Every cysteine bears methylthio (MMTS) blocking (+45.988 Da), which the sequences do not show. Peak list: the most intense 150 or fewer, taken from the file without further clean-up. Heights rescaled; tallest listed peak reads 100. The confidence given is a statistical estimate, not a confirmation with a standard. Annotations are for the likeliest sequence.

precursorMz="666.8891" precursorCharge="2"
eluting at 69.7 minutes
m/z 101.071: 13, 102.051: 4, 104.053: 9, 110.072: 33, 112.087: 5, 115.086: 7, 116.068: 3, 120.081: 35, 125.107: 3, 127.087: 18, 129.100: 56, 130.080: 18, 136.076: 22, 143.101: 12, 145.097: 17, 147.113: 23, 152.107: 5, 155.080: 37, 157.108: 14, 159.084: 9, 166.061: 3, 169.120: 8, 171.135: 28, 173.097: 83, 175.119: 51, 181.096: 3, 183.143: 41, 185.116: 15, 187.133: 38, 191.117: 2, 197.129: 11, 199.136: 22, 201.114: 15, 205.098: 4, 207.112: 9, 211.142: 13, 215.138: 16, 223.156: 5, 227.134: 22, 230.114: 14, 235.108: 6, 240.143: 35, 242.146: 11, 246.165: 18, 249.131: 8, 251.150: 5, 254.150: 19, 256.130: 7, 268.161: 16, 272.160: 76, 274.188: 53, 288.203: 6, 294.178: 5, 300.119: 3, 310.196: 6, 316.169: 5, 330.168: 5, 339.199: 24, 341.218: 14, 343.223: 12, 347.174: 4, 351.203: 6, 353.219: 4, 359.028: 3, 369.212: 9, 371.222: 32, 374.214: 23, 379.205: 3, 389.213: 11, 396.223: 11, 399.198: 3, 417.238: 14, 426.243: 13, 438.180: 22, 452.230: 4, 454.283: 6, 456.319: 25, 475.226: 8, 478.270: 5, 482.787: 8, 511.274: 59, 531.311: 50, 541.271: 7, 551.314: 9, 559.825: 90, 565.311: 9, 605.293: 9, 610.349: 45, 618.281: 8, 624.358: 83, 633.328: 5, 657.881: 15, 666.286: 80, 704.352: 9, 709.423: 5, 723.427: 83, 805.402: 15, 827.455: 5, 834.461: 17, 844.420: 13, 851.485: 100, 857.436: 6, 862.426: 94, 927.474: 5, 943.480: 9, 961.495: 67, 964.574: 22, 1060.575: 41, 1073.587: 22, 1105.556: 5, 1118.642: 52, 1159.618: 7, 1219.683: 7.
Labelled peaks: y1 (175.12) | y3 (374.21) | y4 (511.27) | y5 (624.36) | y6 (723.43) | y7 (851.49) | y7++ (426.24) | y8 (964.57) | y8++ (482.79) | y9++ (531.31) | y10 (1118.64) | y10++ (559.83) | y11 (1219.68) | b2 (215.14) | b3 (272.16) | b4 (369.21) | b6 (610.35) | b7 (709.42) | y1-H2O (157.11) | y7-NH3 (834.46) | y10-NH3++ (551.31) | b2-H2O (197.13) | b3-H2O (254.15) | b4-H2O (351.20) | a4 (341.22) | prec-H2O++ (657.88) | GP-CO internal (127.09) | GP internal (155.08) | PI internal (211.14) | LH-CO internal (223.16) | LH internal (251.15) | TGP internal (256.13) | LHQ internal (379.21) | GPIQ internal (396.22) | imm Q (101.07) | imm H (110.07) | imm R-NH3 (112.09)
Rank 1: LTGPIQVLHQAR
Reliability: 99%
Other candidates: -
Elemental formula: C59H101N19O16 | Monoisotopic mass: 1331.7674 Da | Intensity explained: 45% | Cleavages seen: 10 of 11 | Residues whose order the peaks leave open: Q10-A11
Probable co-eluting peptide: TAVVVGTVTDDVR (2+, m/z 666.37): y2 (274.19) | y3 (389.21) | y6 (704.35) | y7 (805.40) | y8 (862.43) | y9 (961.50)

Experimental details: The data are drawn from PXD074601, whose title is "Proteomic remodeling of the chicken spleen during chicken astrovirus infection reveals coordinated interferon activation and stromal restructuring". Sample source (organism): Gallus gallus. Experimental condition: strain: specific-pathogen-free White Leghorn; material: spleen; time: 4 days post-infection. Proteins were digested with trypsin. The instrument was Q Exactive.